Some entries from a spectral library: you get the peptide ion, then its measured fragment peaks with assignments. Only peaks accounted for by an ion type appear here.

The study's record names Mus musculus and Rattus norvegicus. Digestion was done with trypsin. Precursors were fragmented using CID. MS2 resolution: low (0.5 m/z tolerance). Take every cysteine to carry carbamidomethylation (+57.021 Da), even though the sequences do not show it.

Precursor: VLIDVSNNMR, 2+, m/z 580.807
> 185.18 : 9 = a2
> 213.12 : 11 = b2
> 306.11 : 8 = y2
> 326.10 : 5 = b3
> 420.16 : 7 = y3
> 441.28 : 9 = b4
> 474.76 : 47 = y8(2+)
> 516.18 : 6 = y4-18
> 534.18 : 25 = y4
> 540.29 : 34 = b5
> 541.18 : 5 = b5+i
> 571.62 : 43 = parent-18(2+)
> 621.22 : 100 = y5
> 622.29 : 7 = y5+i
> 627.31 : 6 = b6
> 720.32 : 28 = y6
> 721.43 : 4 = y6+i
> 741.46 : 4 = b7
> 835.29 : 75 = y7
> 836.34 : 8 = y7+i
> 855.47 : 4 = b8
> 948.39 : 94 = y8
> 949.40 : 9 = y8+i
> 969.41 : 4 = b9-17
> 986.36 : 7 = b9
How sure: 0.99